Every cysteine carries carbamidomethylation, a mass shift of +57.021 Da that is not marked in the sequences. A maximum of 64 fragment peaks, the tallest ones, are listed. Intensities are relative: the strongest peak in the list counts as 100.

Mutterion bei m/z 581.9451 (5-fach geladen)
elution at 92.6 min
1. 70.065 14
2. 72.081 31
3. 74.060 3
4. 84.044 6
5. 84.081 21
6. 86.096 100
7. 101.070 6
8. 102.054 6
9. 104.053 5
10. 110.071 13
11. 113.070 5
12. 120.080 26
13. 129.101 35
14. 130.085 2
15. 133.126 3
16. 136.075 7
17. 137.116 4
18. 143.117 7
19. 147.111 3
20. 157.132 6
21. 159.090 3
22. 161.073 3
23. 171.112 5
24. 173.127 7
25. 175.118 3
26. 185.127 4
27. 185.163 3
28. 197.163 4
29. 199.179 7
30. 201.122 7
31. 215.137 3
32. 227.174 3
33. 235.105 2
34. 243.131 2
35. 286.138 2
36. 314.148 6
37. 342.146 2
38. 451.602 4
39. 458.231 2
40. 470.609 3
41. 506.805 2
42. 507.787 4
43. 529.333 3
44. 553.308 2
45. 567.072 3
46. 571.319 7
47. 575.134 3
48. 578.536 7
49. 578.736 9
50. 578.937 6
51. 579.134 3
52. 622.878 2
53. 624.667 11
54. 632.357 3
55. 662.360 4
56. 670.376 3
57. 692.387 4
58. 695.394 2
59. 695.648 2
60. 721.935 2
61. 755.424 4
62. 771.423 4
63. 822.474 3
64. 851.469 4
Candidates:
* KLLSSLGGFKLAHGLLEELKTVLSSHK: 90%
PTMs: none; Formula: C133H225N35O37; Calculated mass: 2904.6801 Da; Mass error: +3.1 ppm; Matched intensity: 76%; Bonds covered: 11 of 26; Protein's organism: Homo sapiens; Residues whose order the peaks leave open: K1-S5, G7-H13, L16-E18, L19-K20, S24-H26
Labelled peaks:
1. 70.065 14 <none>
2. 72.081 31 <imm V>
3. 74.060 3 <y1 2+>
4. 84.044 6 <imm E-H2O>
5. 84.081 21 <imm K-NH3>
6. 86.096 100 <imm L/I>
7. 101.070 6 <none>
8. 102.054 6 <imm E>
9. 104.053 5 <none>
10. 110.071 13 <imm H>
11. 113.070 5 <none>
12. 120.080 26 <imm F>
13. 129.101 35 <y1-H2O>
14. 130.085 2 <y1-NH3>
15. 133.126 3 <none>
16. 136.075 7 <none>
17. 137.116 4 <none>
18. 143.117 7 <int LG-CO>
19. 147.111 3 <y1>
20. 157.132 6 <int LA-CO>
21. 159.090 3 <none>
22. 161.073 3 <none>
23. 171.112 5 <int LG>
24. 173.127 7 <int LS-CO>
25. 175.118 3 <none>
26. 185.127 4 <int LA>
27. 185.163 3 <none>
28. 197.163 4 <none>
29. 199.179 7 <int LL-CO>
30. 201.122 7 <int LS>
31. 215.137 3 <int LE-CO>
32. 227.174 3 <int LL>
33. 235.105 2 <none>
34. 243.131 2 <int LE>
35. 286.138 2 <none>
36. 314.148 6 <none>
37. 342.146 2 <none>
38. 451.602 4 <b13 3+>
39. 458.231 2 <y4>
40. 470.609 3 <b14 3+>
41. 506.805 2 <y9 2+>
42. 507.787 4 <none>
43. 529.333 3 <b5>
44. 553.308 2 <y5-H2O>
45. 567.072 3 <none>
46. 571.319 7 <y5>
47. 575.134 3 <none>
48. 578.536 7 <precursor-NH3 5+>
49. 578.736 9 <precursor-NH3 5+ M+1>
50. 578.937 6 <precursor-NH3 5+ M+2>
51. 579.134 3 <precursor-NH3 5+ M+3>
52. 622.878 2 <none>
53. 624.667 11 <none>
54. 632.357 3 <none>
55. 662.360 4 <none>
56. 670.376 3 <y6>
57. 692.387 4 <y12 2+>
58. 695.394 2 <none>
59. 695.648 2 <none>
60. 721.935 2 <none>
61. 755.424 4 <y21 3+>
62. 771.423 4 <y7>
63. 822.474 3 <none>
64. 851.469 4 <none>

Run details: The biological material was derived from Homo sapiens. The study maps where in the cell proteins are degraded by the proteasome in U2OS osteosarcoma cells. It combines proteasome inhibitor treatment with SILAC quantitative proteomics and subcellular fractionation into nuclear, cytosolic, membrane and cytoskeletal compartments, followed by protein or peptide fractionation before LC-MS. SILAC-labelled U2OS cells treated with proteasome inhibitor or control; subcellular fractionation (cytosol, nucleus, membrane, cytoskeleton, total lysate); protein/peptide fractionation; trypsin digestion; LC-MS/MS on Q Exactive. Digestion protease: trypsin. The fragmentation method was HCD.